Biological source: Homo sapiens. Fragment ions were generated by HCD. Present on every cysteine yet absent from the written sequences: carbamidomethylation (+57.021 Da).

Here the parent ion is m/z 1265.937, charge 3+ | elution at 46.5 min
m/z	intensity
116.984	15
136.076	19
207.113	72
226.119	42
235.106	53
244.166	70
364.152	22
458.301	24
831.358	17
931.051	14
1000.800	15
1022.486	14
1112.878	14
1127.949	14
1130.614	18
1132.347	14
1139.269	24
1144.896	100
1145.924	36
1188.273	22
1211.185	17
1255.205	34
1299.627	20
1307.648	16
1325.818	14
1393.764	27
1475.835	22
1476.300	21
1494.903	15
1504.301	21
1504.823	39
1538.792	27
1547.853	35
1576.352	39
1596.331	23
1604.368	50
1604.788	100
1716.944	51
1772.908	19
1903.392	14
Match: AYEPQGGSGYDYSYAGGRGSYGDLGGPIITTQVTIPK (60%)
Assignments:
136.076	imm(Y)
207.113	a2+
235.106	b2+
244.166	y2+
364.152	b3+
458.301	y4+
1144.896	y34+++